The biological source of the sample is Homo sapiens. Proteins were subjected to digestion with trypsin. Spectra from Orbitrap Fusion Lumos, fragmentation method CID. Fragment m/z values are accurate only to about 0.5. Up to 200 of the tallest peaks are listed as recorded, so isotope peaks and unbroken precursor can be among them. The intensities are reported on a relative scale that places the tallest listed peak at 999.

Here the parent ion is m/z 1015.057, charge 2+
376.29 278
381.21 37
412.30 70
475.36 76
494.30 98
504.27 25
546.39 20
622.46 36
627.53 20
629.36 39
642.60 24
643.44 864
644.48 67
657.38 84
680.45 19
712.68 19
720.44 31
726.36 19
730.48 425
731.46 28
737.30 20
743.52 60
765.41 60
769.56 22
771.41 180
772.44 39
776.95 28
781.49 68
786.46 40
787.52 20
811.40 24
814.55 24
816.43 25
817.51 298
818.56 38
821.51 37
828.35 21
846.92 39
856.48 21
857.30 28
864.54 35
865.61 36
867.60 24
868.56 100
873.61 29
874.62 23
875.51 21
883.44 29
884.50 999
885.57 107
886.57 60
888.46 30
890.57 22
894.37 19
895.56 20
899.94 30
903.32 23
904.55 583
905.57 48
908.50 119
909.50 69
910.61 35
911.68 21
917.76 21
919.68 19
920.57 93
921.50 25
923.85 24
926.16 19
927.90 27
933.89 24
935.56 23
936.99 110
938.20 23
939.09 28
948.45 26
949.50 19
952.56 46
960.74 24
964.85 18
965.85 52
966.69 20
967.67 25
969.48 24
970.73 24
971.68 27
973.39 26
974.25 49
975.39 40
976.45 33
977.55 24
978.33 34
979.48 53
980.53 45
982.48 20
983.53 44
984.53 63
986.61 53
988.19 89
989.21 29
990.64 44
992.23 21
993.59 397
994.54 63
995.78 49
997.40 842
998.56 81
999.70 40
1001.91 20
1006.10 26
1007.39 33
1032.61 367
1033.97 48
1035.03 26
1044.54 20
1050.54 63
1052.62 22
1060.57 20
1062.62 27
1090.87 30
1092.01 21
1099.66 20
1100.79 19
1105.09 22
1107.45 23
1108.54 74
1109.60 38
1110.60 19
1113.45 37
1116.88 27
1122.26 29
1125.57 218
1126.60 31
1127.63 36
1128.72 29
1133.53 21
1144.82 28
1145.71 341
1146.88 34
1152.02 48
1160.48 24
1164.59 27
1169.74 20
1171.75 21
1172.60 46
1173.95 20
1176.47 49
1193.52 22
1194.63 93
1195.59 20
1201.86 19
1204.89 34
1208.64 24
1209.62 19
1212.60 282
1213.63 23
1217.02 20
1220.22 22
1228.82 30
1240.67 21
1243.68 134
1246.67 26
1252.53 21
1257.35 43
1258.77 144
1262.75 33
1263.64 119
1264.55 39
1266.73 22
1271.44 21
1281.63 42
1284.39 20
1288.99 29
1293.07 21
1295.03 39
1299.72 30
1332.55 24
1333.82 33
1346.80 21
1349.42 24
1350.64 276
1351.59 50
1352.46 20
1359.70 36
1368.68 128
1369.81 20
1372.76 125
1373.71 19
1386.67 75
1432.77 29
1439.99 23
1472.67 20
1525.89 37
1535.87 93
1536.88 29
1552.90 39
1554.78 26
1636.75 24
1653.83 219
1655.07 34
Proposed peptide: (tmt)-C(triox)IYNLLQSSSPAVK(tmt) 90%
Modified residues: a TMT 6/10/11-plex tag on the N-terminus, trioxidation on C1 and a TMT 6/10/11-plex tag on K14; Share of listed intensity explained: 57%; Bond coverage: 13 of 13; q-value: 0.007; Protein match: Coatomer subunit beta (COPB1, P53618); Protein positions: 248-261; Measured neutral mass: 2028.099 Da
Peaks accounted for: 884.50 [b5], 643.44 [y4], 997.40 [b6], 904.55 [y7], 730.48 [y5], 1032.61 [y8], 1145.71 [y9], 817.51 [y6], 1212.60 [b8], 376.29 [y1], 1653.83 [b13], 1125.57 [b7], 771.41 [b4], 1258.77 [y10], 1368.68 [b10-18], 1372.76 [y11], 885.57 [b5 13C], 494.30 [b2], 1535.87 [y12], 1194.63 [b8-18], 657.38 [b3], 998.56 [b6 13C], 475.36 [y2], 1386.67 [b10], 1108.54 [b7-17], 644.48 [y4 13C], 979.48 [b6-18], 905.57 [y7 13C], 1281.63 [b9-18], 629.36 [a3], 772.44 [b4 13C], 1109.60 [b7-17 13C], 818.56 [y6 13C], 381.21 [b1], 1127.63 [y9-18], 1146.88 [y9 13C], 1126.60 [b7 13C], 1299.72 [b9], 731.46 [y5 13C], 1554.78 [b12], 1213.63 [b8 13C], 856.48 [a5], 546.39 [y3], 1369.81 [b10-18 13C], 1373.71 [y11 13C]